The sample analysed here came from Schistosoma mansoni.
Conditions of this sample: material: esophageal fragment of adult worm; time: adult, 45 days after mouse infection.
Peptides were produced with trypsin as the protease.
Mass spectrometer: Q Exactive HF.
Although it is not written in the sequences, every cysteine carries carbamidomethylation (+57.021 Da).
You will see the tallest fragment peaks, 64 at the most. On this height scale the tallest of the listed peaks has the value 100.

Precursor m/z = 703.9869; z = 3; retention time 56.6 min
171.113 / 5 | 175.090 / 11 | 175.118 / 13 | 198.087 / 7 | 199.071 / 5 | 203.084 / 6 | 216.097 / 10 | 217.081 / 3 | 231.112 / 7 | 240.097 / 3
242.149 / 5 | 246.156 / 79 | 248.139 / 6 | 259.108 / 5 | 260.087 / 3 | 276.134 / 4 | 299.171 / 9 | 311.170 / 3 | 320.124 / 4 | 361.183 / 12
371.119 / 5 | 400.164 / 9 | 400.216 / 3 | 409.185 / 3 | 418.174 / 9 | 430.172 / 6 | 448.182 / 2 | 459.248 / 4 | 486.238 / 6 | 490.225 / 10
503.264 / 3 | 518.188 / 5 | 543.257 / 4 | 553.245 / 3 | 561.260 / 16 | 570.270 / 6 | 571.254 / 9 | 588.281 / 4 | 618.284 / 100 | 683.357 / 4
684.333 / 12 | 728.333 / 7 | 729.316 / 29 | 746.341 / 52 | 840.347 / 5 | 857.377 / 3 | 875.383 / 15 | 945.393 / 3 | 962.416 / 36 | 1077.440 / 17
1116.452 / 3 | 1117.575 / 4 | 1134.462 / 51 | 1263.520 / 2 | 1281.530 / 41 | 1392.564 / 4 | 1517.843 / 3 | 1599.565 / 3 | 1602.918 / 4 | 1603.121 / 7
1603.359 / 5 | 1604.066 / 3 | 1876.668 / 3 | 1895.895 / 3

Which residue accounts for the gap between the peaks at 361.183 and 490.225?
The gap amounts to 129.042; the matching residue is glutamate (E) at residue mass 129.043.

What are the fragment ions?
171.113 LG internal
175.090 a2
175.118 y1
198.087 NT-H2O internal
199.071 SE-H2O internal
203.084 b2
216.097 NT internal
217.081 SE internal
242.149 IQ internal
246.156 y2
248.139 QF-CO internal
260.087 GDS internal
276.134 QF internal
299.171 GIQ internal
320.124 FGD internal
361.183 y3
400.164 b4-H2O
418.174 b4
448.182 QFGD internal
490.225 y4
561.260 y5
570.270 b6-H2O
571.254 b6-NH3
588.281 b6
618.284 y6
683.357 b7-H2O
684.333 b7-NH3
728.333 y7-H2O
729.316 y7-NH3
746.341 y7
857.377 y8-H2O
875.383 y8
945.393 y9-NH3
962.416 y9
1077.440 y10
1116.452 y11-H2O
1134.462 y11
1263.520 y12-H2O
1281.530 y12
1392.564 y13-NH3

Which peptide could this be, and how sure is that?
1. AMNTLGIQFGDSEQGAEDAR - confident

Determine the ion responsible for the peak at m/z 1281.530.
m/z 1281.530 is due to y12, that is, the last 12 residues (FGDSEQGAEDAR), charge 1+.

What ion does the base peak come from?
m/z 618.284 corresponds to y6, i.e. the last 6 residues (GAEDAR), charge 1+.